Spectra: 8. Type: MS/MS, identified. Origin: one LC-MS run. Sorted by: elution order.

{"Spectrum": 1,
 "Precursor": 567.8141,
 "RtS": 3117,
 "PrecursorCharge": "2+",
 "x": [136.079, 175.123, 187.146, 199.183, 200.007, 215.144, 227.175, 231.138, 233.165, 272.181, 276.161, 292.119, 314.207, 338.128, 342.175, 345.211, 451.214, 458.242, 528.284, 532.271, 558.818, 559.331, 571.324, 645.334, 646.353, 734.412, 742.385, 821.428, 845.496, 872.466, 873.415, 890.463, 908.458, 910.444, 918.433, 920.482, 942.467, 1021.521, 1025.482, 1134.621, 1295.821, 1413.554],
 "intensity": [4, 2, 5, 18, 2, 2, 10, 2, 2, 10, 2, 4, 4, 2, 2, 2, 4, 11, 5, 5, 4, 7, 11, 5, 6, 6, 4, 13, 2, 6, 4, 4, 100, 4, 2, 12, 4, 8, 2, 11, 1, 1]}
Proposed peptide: LLSSYLWPR
Confidence: confident, 99%
Matched intensity: 69%; Order not fixed by the main ion series: none
Fragment ions:
908.458,y(7)
199.183,a(2)
821.428,y(6)
571.324,y(4)
458.242,y(3)
1134.621,parent
272.181,y(2)
227.175,b(2)
1021.521,y(8)
734.412,y(5)
314.207,b(3)
451.214,LSSY internal
558.818,parent-18(2+)
136.079,Imm-Y
890.463,y(7)-18
175.123,y(1)
338.128,SSY internal

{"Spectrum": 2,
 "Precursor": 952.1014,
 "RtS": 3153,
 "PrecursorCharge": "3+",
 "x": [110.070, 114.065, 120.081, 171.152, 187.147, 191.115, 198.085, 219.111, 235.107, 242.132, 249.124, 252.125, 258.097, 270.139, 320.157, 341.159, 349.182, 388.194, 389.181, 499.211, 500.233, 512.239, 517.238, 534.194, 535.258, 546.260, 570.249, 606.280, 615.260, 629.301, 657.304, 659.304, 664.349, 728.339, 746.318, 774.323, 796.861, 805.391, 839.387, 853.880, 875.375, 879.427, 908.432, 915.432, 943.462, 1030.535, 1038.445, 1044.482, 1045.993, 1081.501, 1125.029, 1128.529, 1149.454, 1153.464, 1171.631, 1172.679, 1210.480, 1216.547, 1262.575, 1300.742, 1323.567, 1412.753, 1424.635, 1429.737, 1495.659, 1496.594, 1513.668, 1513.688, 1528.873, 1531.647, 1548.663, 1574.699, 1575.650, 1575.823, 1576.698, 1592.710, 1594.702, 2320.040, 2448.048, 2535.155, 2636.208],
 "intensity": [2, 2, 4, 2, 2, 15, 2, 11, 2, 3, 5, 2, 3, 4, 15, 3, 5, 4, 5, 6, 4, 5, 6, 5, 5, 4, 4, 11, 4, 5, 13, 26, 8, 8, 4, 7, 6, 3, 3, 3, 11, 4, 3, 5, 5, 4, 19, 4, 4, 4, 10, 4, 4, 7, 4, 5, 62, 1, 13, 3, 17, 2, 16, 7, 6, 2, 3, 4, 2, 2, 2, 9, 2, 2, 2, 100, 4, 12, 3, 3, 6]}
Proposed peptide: AFTSQASATM(+15.99)HLPATIGDYTDFYSSR
Confidence: confident, 99%
Matched intensity: 73%; Order not fixed by the main ion series: A1-F2, T9-H11, S24-R26
Fragment ions:
1592.710,y(14)
1210.480,y(10)
659.304,y(5)
1038.445,y(8)
1323.567,y(11)
1424.635,y(12)
320.157,b(3)
191.115,a(2)
1262.575,b(12)
2320.040,y(21)
875.375,y(7)
219.111,b(2)
606.280,b(6)
1125.029,y(20)(2+)
1574.699,y(14)-18
1153.464,y(9)
774.323,y(6)
517.238,b(5)-18
796.861,y(14)(2+)
1495.659,y(13)
2636.208,y(24)
512.239,y(4)
349.182,y(3)
535.258,b(5)
249.124,FT internal
389.181,b(4)-18
1149.454,b(11)
1513.688,b(15)-18
746.318,b(8)-18
270.139,PAT internal
1045.993,y(18)(2+)
1081.501,y(19)(2+)
120.081,Imm-F
2448.048,y(22)
2535.155,y(23)
1575.650,y(14)-17
110.070,Imm-H

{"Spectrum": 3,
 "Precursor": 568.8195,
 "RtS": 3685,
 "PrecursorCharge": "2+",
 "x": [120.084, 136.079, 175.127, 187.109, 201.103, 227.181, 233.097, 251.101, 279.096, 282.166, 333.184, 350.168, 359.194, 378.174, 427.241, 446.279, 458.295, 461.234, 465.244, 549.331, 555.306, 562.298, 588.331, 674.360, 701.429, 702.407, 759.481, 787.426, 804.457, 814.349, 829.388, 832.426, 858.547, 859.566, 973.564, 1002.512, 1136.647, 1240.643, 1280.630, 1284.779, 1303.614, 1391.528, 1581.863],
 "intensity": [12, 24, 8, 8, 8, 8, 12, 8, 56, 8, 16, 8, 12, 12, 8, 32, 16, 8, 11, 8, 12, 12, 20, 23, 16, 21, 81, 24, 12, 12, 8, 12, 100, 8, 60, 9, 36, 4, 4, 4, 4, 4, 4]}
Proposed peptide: YDVSILLWK
Confidence: confident, 99%
Matched intensity: 58%; Order not fixed by the main ion series: S4-L6, W8-K9
Fragment ions:
858.547,y(7)
759.481,y(6)
973.564,y(8)
279.096,b(2)
1136.647,parent
446.279,y(3)
136.079,a(1)
333.184,y(2)
378.174,b(3)
804.457,b(7)
187.109,VS internal
251.101,a(2)
350.168,a(3)

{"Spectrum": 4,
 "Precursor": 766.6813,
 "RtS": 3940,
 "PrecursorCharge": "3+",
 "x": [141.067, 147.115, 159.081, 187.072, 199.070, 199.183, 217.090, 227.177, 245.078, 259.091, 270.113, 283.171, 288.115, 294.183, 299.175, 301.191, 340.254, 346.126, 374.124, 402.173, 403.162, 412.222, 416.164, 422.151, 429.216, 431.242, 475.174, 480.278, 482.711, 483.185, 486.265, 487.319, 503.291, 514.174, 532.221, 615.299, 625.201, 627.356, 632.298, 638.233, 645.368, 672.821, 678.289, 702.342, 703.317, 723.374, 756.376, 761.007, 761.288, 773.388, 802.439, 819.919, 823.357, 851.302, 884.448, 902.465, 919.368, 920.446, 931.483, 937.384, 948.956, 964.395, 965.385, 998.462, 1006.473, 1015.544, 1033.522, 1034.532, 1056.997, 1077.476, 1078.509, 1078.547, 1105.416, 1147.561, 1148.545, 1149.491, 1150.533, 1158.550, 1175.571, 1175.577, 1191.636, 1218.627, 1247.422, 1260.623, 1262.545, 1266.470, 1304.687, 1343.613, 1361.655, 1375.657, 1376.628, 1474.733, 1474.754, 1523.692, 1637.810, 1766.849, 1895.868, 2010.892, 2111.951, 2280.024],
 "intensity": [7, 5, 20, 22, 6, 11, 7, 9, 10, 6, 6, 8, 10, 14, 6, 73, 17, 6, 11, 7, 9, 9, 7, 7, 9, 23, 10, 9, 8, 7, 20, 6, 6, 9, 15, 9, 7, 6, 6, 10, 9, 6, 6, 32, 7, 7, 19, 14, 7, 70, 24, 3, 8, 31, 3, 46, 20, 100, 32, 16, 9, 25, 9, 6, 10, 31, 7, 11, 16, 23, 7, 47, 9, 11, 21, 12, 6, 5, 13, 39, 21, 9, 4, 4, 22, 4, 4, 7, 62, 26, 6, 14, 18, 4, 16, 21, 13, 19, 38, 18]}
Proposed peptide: GETDEEYLWC(+57.02)IEQTLHFK
Confidence: confident, 99%
Matched intensity: 36%; Order not fixed by the main ion series: G1-E2, E12-Q13, T14-L15
Fragment ions:
1361.655,y(10)
902.465,y(7)
1175.577,y(9)
2111.951,y(16)
1015.544,y(8)
431.242,y(3)
187.072,b(2)
1766.849,y(13)
159.081,a(2)
919.368,b(8)-18
2010.892,y(15)
756.376,y(6)-17
1474.754,y(11)
937.384,b(8)
1637.810,y(12)
761.007,parent-17(3+)
294.183,y(2)
1895.868,y(14)
374.124,DEE internal
288.115,b(3)
645.368,y(5)
1105.416,b(9)-18
403.162,C(+57.02)IE internal
514.174,b(5)-18
422.151,EEY internal
1343.613,y(10)-18
672.821,y(10)-17(2+)
627.356,y(5)-18
270.113,b(3)-18
346.126,ETD internal
1158.550,y(9)-17
147.115,y(1)
884.448,y(7)-18
Probably mixed in: YHDFGC(+57.02)ALLANLFASEGQPGK (3+, m/z 765.70): y(3) 301.191, y(5) 486.265, y(6) 615.299, y(7) 702.342, b(7) 851.302, y(9) 920.446, b(8) 964.395, y(10) 1033.522, b(9) 1077.476, y(11) 1147.561, b(11) 1262.545, b(12) 1375.657

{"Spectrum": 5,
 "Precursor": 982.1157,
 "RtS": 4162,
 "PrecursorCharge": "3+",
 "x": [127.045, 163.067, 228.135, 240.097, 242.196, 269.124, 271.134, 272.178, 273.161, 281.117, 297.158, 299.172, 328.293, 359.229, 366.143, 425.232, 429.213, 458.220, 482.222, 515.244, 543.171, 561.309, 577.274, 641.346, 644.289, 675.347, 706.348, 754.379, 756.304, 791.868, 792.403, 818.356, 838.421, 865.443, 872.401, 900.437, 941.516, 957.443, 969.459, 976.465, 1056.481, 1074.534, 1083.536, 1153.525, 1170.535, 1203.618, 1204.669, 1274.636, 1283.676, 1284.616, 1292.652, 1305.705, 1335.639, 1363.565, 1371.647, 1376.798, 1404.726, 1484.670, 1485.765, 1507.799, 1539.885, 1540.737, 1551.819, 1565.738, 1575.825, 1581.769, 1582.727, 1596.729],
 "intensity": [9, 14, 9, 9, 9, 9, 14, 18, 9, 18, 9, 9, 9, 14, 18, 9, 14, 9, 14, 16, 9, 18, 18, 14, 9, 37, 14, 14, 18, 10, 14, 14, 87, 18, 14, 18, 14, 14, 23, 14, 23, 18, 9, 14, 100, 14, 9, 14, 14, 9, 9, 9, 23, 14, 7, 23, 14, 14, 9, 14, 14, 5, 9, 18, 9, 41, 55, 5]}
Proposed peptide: ALVGWNSGDGVFC(+57.02)PGGSISNMYAMNLAR
Confidence: probable, 90%
Matched intensity: 45%; Order not fixed by the main ion series: A1-N6, S7-D9, G15-I18, A23-N25, L26-R28
Fragment ions:
1170.535,y(10)
838.421,y(7)
1581.769,y(15)
675.347,y(6)
1056.481,b(11)
969.459,y(8)
577.274,y(10)-17(2+)
366.143,MYA internal
900.437,b(9)
359.229,y(3)
641.346,b(6)
957.443,b(10)
976.465,parent-17(3+)
1153.525,y(10)-17
1203.618,b(12)
1363.565,b(13)
1484.670,y(14)
1083.536,y(9)
228.135,NL internal
299.172,NLA internal
1371.647,y(26)-18(2+)

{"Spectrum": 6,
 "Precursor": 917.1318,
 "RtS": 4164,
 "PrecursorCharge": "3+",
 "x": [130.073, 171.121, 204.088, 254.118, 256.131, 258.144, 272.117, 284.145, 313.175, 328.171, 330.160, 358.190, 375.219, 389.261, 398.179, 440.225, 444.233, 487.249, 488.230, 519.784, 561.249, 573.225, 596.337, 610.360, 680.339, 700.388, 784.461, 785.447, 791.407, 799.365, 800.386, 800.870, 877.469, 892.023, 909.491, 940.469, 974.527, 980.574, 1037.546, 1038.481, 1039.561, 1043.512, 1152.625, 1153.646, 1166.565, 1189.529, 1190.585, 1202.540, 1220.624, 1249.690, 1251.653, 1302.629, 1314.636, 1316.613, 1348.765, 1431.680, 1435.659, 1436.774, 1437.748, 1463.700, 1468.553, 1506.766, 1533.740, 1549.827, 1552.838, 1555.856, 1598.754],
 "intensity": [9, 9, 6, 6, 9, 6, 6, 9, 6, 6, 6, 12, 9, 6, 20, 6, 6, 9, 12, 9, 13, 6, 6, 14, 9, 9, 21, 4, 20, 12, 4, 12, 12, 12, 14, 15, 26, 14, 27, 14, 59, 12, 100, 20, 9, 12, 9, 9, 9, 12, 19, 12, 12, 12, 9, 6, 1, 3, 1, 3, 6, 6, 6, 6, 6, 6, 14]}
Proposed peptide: KEPVGVC(+57.02)GIVIPWNYPLM(+15.99)M(+15.99)LSWK
Confidence: probable, 90%
Matched intensity: 43%; Order not fixed by the main ion series: K1-E2, P3-V6, C7-I9, P16-M18, M19-K23
Fragment ions:
1152.625,b(11)
1039.561,b(10)
1037.546,y(8)
398.179,PWN internal
1153.646,b(11) iso1
940.469,b(9)
610.360,b(6)
561.249,PWNY internal
799.365,y(12)(2+)
1249.690,b(12)
1314.636,y(10)
1302.629,y(22)-17(2+)
680.339,y(5)
258.144,b(2)
1533.740,y(12)-64
1549.827,b(14)

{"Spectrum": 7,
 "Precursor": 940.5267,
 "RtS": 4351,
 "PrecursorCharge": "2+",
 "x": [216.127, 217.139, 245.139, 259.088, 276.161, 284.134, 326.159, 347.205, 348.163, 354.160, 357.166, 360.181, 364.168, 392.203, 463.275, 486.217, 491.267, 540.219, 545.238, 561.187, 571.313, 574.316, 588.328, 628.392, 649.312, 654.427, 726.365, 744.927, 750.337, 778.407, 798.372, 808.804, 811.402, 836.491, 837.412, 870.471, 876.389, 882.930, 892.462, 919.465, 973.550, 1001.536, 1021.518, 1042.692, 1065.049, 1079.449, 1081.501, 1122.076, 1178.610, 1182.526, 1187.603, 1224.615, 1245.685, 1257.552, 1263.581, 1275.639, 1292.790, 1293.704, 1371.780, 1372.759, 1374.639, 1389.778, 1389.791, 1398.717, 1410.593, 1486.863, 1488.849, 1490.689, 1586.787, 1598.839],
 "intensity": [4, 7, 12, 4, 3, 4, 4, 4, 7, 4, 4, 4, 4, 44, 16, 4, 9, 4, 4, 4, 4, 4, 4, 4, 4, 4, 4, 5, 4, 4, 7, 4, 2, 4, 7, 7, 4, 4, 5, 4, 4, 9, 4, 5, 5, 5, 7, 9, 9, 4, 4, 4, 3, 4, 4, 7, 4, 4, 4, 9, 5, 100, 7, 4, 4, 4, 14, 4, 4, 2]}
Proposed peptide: MIFVPSYINISLILEK
Confidence: probable, 90%
Matched intensity: 33%; Order not fixed by the main ion series: M1-I2, S6-Y7, I8-I10, S11-L14, E15-K16
Fragment ions:
392.203,b(3)
463.275,a(4)
1488.849,y(13)
245.139,b(2)
1178.610,b(10)
1372.759,y(12)-17
491.267,b(4)
348.163,PSY internal
217.139,a(2)
1389.791,y(12)
744.927,y(13)(2+)
1042.692,y(9)
588.328,b(5)
1292.790,y(11)
1371.780,y(12)-18
276.161,y(2)

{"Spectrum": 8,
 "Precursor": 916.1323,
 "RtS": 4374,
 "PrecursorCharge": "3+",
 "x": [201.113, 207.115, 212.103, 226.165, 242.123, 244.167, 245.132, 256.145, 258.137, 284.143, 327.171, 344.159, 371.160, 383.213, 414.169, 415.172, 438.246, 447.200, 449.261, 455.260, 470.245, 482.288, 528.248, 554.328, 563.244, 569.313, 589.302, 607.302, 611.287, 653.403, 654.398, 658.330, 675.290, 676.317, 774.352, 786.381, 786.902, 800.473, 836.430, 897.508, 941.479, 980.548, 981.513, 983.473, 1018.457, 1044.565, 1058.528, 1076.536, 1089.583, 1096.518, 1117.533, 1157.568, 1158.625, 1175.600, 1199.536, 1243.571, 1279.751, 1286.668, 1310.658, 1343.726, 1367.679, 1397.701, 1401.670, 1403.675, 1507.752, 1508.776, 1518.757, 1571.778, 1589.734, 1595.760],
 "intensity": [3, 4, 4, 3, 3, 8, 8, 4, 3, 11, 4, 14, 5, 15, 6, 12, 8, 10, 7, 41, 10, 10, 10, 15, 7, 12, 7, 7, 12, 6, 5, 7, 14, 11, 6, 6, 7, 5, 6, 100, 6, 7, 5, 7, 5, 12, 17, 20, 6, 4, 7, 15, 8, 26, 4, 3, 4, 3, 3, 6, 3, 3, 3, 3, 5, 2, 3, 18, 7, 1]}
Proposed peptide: SFGTTISPWVVPMDALM(+15.99)PFVVPNPK
Confidence: confident, 99%
Matched intensity: 64%; Order not fixed by the main ion series: S1-I6, S7-V10, P12-M13, P22-N23, P24-K25
Fragment ions:
897.508,y(8)
455.260,y(4)
1175.600,b(11)
1076.536,b(10)
1571.778,y(14)
1058.528,b(10)-18
554.328,y(5)
1157.568,b(11)-18
675.290,PMDALM(+15.99) internal
1044.565,y(9)
284.143,PW internal
676.317,b(7)-18
470.245,SPWV internal
528.248,PMDAL internal
244.167,y(2)
245.132,PF internal
438.246,y(4)-17
980.548,y(9)-64
589.302,b(6)-18
607.302,b(6)
449.261,y(8)(2+)
1589.734,b(15)
786.381,y(14)(2+)
653.403,y(6)
1343.726,y(12)
800.473,y(7)
207.115,a(2)
212.103,PN internal
256.145,PW-28 internal
1403.675,b(13)
1518.757,b(14)

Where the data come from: The sample was digested using trypsin.